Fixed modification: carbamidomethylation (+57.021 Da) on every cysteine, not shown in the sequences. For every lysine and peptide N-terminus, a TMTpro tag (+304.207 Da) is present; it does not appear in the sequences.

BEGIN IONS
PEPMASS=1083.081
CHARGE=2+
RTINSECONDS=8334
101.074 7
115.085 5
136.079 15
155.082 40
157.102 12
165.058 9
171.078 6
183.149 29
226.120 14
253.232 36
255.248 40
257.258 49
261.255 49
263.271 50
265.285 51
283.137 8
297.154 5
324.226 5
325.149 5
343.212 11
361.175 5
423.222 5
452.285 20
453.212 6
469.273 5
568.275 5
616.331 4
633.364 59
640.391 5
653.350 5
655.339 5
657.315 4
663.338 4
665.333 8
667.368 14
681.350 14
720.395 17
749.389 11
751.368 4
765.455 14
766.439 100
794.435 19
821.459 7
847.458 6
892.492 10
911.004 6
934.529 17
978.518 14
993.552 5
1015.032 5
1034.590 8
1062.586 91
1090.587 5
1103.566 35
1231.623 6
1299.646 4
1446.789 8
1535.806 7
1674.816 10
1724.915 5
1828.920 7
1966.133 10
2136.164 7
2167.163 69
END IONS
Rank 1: FQSVPAQPGQTSPLLQY (99%)
Formula: C93[13C]7H154N22[15N]2O29; Monoisotopic mass: 2164.1489 Da; Explained intensity: 35%; Backbone bonds with an ion: 8 of 16; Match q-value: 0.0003; Precursor neutral mass: 2164.147 Da; Specificity: one end was not made by the enzyme
Fragment ions:
b4 766.439
b7 1062.586
y5 633.364
y10 1103.566
b1 452.285
y6 720.395
b6 934.529
b3 667.368
a7 1034.590
int. QPG 283.137
y11 1231.623
b14-H2O 1724.915
int. PLL 324.226
int. PAQ 297.154
y3 423.222
y5-NH3 616.331

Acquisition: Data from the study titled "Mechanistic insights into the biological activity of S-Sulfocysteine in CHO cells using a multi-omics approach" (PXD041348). Taxonomy: Cricetulus griseus. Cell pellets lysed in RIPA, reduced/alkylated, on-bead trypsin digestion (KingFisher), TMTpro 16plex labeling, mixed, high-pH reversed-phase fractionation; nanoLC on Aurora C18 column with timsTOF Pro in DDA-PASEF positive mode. The sample: run type: fraction series; strain: CHO-K1 GS; material: cells; extract: tryptic peptides, high pH reversed-phase fraction; fraction: fraction 3. Protease used: trypsin. Spectra from timsTOF Pro.